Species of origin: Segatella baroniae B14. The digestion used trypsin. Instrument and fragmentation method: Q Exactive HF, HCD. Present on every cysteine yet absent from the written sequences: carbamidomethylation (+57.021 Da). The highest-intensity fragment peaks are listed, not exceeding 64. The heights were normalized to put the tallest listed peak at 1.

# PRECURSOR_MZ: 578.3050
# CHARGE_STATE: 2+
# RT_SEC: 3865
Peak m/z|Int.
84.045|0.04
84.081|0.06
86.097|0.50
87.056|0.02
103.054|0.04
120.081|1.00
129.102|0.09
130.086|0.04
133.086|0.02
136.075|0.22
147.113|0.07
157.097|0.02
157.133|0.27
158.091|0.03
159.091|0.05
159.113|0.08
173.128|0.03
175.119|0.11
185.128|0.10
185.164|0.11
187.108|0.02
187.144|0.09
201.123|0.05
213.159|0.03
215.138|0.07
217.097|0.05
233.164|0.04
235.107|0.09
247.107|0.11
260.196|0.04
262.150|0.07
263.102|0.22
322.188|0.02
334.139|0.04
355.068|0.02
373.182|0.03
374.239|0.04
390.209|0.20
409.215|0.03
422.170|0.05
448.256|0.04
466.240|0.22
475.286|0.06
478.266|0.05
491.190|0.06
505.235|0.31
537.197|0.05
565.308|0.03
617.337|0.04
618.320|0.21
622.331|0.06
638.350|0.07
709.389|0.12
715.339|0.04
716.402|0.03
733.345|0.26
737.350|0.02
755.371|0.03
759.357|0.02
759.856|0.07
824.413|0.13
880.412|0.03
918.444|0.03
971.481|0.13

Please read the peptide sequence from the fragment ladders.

The precursor at m/z 578.3050 with charge 2+ has a neutral mass of 1154.595 Da.

In the y series, reading runs from the C-terminus and begins at water plus a proton (19.018):
y1 147.113: +128.095 = K
y2 260.196: +113.083 = L/I
y3 374.239: +114.043 = N
y4 475.286: +101.047 = T
y5 638.350: +163.064 = Y
y6 709.389: +71.039 = A
y7 824.413: +115.024 = D
y8 971.481: +147.068 = F
Interval from the last y ion to the full peptide (MH+): 184.12 = perhaps A + L/I (order unknown)

What the steps support is <gap 184.12>FDAYTNLK; they leave the rest open. Any L could be I.

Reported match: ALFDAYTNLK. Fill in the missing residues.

Gap 184.12 -> AL (184.121)
Total: 1154.597 Da calculated, 1154.595 Da from the precursor.

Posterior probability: 0.99
Ion assignments: 147.113 is y1 | 260.196 is y2 | 374.239 is y3 | 475.286 is y4 | 638.350 is y5 | 709.389 is y6 | 824.413 is y7 | 971.481 is y8 | 185.128 is b2 | 129.102 is y1-H2O | 130.086 is y1-NH3 | 157.133 is a2 | 235.107 is int. AY | 263.102 is int. FD | 334.139 is int. FDA | 84.081 is immonium K-NH3 | 86.097 is immonium L/I | 87.056 is immonium N | 120.081 is immonium F | 136.075 is immonium Y